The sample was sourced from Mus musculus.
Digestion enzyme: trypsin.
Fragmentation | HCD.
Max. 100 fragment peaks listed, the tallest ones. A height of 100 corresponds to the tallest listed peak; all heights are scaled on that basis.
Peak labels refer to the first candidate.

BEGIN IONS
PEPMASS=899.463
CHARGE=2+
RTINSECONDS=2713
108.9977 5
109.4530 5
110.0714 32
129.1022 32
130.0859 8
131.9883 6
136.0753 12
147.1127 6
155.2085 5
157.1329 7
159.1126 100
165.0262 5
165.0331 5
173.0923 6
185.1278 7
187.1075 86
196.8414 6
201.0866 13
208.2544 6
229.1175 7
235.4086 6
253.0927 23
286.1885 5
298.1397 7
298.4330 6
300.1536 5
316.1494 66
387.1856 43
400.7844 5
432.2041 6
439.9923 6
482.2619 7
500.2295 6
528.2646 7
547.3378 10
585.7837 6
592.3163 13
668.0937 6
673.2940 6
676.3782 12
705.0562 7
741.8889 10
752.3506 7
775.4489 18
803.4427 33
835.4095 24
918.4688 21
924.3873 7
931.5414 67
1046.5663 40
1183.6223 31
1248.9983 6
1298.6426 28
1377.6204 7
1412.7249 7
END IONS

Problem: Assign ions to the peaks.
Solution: 147.1127 -> y1+ +K, 547.3378 -> y4+ +MIR, 676.3782 -> y5+ +E, 775.4489 -> y6+ +V, 931.5414 -> y8+ +GV, 1046.5663 -> y9+ +D, 1183.6223 -> y10+ +H, 592.3163 -> y10++, 1298.6426 -> y11+ +D, 741.8889 -> y13++ +AL, 187.1075 -> b2+ +SV, 316.1494 -> b3+ +E, 387.1856 -> b4+ +A, 752.3506 -> b7+ +LDH, 129.1022 -> y1-H2O+, 130.0859 -> y1-NH3+, 286.1885 -> y2-NH3+, 298.1397 -> b3-H2O+, 482.2619 -> b5-H2O+, 159.1126 -> a2+, 157.1329 -> internal-AL-CO, 173.0923 -> internal-EA-CO, 185.1278 -> internal-AL, 201.0866 -> internal-EA, 229.1175 -> internal-VE, 253.0927 -> internal-DH, 300.1536 -> internal-VEA, 110.0714 -> immonium H

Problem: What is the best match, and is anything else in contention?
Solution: SVEALDHDGVVEMIRK 0.99

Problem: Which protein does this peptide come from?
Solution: Na(+)/H(+) exchange regulatory cofactor NHE-RF3 (Pdzk1, Q9JIL4), residues 295 to 310.

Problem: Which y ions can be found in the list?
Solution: y1, y4, y5, y6, y8, y9, y10, y11 and y13.

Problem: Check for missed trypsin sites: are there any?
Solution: 1, namely after R15.